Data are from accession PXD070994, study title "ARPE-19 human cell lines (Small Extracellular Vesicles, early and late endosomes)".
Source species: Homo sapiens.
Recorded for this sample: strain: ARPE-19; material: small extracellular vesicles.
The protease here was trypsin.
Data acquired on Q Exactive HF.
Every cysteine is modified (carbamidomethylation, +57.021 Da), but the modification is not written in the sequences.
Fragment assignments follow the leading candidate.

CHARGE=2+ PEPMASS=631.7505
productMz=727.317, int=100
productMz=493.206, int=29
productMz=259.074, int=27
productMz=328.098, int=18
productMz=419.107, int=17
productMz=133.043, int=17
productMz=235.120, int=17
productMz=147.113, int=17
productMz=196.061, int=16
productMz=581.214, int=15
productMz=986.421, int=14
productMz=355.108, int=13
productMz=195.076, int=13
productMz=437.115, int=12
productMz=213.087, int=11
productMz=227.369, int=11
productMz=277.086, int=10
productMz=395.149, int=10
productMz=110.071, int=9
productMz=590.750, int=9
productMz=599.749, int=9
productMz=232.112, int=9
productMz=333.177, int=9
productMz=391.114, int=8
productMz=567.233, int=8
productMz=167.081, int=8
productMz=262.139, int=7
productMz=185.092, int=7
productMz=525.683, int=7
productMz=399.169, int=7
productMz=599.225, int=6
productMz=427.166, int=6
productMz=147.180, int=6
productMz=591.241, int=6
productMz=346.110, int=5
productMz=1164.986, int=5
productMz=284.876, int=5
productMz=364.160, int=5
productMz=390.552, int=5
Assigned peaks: 147.113 y(1)+ | 262.139 y(2)+ | 333.177 y(3)+ | 493.206 y(4)+ | 727.317 y(6)+ | 364.160 y(6)++ | 986.421 y(8)+ | 567.233 y(9)++ | 277.086 b(2)+ | 437.115 b(3)+ | 213.087 b(2)-CH4SO+ | 259.074 b(2)-H2O+ | 419.107 b(3)-H2O+ | 599.749 precursor-CH4SO++ | 235.120 int. PH | 395.149 int. PHC | 581.214 int. PHCAD | 110.071 immonium H | 133.043 immonium C(cam)
Hits:
- EM[Oxidation]CVPHCADK: 0.99
Monoisotopic mass: 1261.4890 Da
Share of listed intensity explained: 67%
Species: Homo sapiens
Residues whose order the peaks leave open: P5-H6